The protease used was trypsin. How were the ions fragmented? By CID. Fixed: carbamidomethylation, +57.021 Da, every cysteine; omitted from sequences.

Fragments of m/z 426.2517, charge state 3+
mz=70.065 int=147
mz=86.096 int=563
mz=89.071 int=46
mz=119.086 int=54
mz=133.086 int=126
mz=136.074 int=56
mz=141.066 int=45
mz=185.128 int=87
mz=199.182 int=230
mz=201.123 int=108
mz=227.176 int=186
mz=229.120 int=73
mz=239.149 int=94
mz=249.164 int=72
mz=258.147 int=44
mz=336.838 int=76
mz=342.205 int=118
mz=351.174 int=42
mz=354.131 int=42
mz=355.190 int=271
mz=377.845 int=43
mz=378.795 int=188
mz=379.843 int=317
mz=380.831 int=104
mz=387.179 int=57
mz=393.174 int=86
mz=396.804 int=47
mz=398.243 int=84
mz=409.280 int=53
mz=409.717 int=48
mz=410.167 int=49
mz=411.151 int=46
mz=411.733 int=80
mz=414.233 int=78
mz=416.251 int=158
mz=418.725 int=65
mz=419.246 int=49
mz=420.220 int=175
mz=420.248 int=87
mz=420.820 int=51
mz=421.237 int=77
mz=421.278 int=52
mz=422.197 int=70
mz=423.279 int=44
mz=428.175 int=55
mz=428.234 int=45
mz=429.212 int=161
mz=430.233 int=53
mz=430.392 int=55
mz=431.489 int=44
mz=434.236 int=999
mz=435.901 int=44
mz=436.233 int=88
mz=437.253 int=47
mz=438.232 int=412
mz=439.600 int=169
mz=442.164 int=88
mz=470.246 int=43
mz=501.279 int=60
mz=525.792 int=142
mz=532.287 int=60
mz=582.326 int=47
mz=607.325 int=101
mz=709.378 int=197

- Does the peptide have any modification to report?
  No reportable modification.

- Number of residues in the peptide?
  Length: 12 residues.

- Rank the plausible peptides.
  LLDLLPAAASHR
Probability correct: 98%

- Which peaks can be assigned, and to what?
  imm P at 70.065, imm L/I at 86.096, a2 at 199.182, b2 at 227.176, b3 at 342.205, y7++ at 355.190, y8++ at 411.733, p-H2O+++ at 420.248, y4 at 470.246, y10++ at 525.792, y11++ at 582.326, y7 at 709.378

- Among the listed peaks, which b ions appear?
  b2 and b3.

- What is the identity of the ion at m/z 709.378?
  m/z 709.378 is identified as y7, representing the last 7 residues (PAAASHR), charge 1+.

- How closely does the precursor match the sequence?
  Theoretical m/z = 426.2506, thus error = +2.6 ppm.

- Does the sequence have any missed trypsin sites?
  It has none.